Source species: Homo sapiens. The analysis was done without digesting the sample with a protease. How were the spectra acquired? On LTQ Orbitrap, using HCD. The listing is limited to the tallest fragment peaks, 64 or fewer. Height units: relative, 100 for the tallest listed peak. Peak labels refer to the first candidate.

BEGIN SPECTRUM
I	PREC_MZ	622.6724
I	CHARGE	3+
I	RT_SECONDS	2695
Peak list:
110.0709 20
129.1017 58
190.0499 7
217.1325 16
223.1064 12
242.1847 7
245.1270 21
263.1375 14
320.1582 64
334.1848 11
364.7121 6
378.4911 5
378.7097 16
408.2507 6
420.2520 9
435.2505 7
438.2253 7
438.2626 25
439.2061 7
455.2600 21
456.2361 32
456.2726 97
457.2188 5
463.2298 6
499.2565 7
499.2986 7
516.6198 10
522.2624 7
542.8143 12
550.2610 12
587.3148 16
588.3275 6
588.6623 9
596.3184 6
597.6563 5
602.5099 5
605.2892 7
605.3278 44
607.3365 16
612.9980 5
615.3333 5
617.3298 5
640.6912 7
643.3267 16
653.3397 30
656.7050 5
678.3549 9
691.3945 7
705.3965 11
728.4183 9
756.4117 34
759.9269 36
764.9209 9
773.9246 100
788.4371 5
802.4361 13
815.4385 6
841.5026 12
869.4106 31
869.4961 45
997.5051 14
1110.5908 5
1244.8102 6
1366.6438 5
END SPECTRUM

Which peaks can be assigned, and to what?
m/z 223.11: y2 +FG
m/z 320.16: y3 +P
m/z 457.22: y4 +H
m/z 653.34: y6 +PV
m/z 869.41: y8 +SE
m/z 997.51: y9 +K
m/z 499.26: y9^2
m/z 1110.59: y10 +L
m/z 643.33: b5
m/z 756.41: b6 +I
m/z 378.71: b6^2
m/z 869.50: b7 +L
m/z 435.25: b7^2
m/z 499.30: b8^2 +K
m/z 542.81: b9^2 +S
m/z 607.34: b10^2 +E
m/z 705.40: b12^2 +PV
m/z 773.92: b13^2 +H
m/z 439.21: y4-H2O
m/z 764.92: b13-H2O^2
m/z 615.33: a5
m/z 728.42: a6
m/z 841.50: a7
m/z 217.13: PF-CO internal
m/z 242.18: LK internal
m/z 245.13: PF internal
m/z 263.14: YV internal
m/z 334.18: PVH internal
m/z 463.23: EPVH internal
m/z 110.07: imm H

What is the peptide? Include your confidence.
SHRYVILKSEPVHPFG (confident, 99%)